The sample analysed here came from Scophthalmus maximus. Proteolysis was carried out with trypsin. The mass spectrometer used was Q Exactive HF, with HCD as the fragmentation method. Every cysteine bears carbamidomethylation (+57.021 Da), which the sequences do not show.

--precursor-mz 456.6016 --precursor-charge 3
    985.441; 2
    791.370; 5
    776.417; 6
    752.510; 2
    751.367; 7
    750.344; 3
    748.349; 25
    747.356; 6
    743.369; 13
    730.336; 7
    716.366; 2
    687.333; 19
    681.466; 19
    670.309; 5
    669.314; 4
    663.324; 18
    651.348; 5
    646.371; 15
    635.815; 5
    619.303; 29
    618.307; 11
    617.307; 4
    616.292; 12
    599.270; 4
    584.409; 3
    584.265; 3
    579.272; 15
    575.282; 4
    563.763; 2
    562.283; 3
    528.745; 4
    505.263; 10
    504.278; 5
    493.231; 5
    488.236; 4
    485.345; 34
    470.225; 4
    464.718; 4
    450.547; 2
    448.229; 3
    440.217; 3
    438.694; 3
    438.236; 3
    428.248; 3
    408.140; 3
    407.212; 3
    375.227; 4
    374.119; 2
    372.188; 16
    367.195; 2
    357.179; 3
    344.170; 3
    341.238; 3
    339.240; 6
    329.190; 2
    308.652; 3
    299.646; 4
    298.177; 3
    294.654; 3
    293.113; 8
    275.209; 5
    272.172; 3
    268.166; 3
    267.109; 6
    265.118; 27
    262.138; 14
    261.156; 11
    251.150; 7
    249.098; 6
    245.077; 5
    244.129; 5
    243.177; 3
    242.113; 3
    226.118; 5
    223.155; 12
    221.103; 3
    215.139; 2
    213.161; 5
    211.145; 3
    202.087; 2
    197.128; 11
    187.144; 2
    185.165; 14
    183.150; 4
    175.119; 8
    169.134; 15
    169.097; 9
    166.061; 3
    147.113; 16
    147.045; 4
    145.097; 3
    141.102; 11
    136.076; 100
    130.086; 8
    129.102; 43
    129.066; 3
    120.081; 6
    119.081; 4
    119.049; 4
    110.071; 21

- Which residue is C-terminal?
  The residue is lysine (K).

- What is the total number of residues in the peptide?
  12 residues long.

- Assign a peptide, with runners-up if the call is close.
  #1 KEETQAPVPLKK [near certain]

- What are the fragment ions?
  129.102 -> y1-18 | 130.086 -> y1-17 | 147.113 -> y1 | 243.177 -> y4^2 | 275.209 -> y2 | 299.646 -> b5-18^2 | 308.652 -> b5^2 | 341.238 -> y6^2 | 344.170 -> b6^2 | 470.225 -> b4-18 | 485.345 -> y4 | 488.236 -> b4 | 584.409 -> y5 | 599.270 -> b5-17 | 616.292 -> b5 | 669.314 -> b6-18 | 670.309 -> b6-17 | 681.466 -> y6 | 687.333 -> b6 | 752.510 -> y7

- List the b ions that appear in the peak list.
  b4, b5 and b6.